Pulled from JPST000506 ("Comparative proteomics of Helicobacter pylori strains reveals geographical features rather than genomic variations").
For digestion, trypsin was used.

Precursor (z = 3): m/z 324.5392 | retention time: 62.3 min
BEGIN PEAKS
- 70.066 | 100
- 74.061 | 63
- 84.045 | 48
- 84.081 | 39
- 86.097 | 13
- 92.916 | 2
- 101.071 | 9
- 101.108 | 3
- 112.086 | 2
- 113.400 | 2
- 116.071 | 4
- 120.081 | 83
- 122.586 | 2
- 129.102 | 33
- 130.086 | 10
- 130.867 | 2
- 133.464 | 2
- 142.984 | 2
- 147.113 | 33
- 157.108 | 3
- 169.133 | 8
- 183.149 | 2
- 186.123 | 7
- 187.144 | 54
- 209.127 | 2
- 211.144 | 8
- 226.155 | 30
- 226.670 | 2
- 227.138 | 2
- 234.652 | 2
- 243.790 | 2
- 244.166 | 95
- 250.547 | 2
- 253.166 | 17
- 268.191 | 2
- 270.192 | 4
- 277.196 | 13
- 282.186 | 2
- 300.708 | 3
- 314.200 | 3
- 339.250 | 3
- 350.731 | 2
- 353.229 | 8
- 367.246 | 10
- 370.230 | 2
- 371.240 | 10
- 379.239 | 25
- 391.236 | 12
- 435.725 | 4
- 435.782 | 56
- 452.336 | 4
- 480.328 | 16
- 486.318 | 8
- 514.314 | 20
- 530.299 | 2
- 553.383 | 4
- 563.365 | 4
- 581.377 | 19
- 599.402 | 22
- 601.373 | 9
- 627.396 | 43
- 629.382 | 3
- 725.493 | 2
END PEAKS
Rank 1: TLRPLFPK, probability 99%
PTMs: none
Matched intensity: 78%
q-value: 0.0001
From protein: Polyribonucleotide nucleotidyltransferase (pnp, O25812)
Residues: 94-101
Neutral mass: 970.596 Da
Fragment ions:
BEGIN PEAKS
- 70.066 | 100 immonium P
- 74.061 | 63 y1^2+
- 84.045 | 48 n/a
- 84.081 | 39 immonium K-NH3
- 86.097 | 13 immonium L/I
- 92.916 | 2 n/a
- 101.071 | 9 n/a
- 101.108 | 3 immonium K
- 112.086 | 2 immonium R-NH3
- 113.400 | 2 n/a
- 116.071 | 4 n/a
- 120.081 | 83 immonium F
- 122.586 | 2 y2^2+
- 129.102 | 33 y1-H2O
- 130.086 | 10 y1-NH3
- 130.867 | 2 n/a
- 133.464 | 2 n/a
- 142.984 | 2 n/a
- 147.113 | 33 y1
- 157.108 | 3 n/a
- 169.133 | 8 n/a
- 183.149 | 2 int. PL-CO
- 186.123 | 7 b3^2+
- 187.144 | 54 a2
- 209.127 | 2 n/a
- 211.144 | 8 int. PL
- 226.155 | 30 y2-H2O
- 226.670 | 2 n/a
- 227.138 | 2 y2-NH3
- 234.652 | 2 b4^2+
- 243.790 | 2 n/a
- 244.166 | 95 y2
- 250.547 | 2 n/a
- 253.166 | 17 n/a
- 268.191 | 2 n/a
- 270.192 | 4 int. LR
- 277.196 | 13 n/a
- 282.186 | 2 b5-H2O^2+
- 300.708 | 3 n/a
- 314.200 | 3 n/a
- 339.250 | 3 n/a
- 350.731 | 2 n/a
- 353.229 | 8 b3-H2O
- 367.246 | 10 int. LRP
- 370.230 | 2 n/a
- 371.240 | 10 b3
- 379.239 | 25 y6^2+
- 391.236 | 12 y3
- 435.725 | 4 n/a
- 435.782 | 56 y7^2+
- 452.336 | 4 n/a
- 480.328 | 16 int. LRPL
- 486.318 | 8 n/a
- 514.314 | 20 int. RPLF
- 530.299 | 2 n/a
- 553.383 | 4 a5
- 563.365 | 4 b5-H2O
- 581.377 | 19 b5
- 599.402 | 22 n/a
- 601.373 | 9 y5
- 627.396 | 43 n/a
- 629.382 | 3 n/a
- 725.493 | 2 n/a
END PEAKS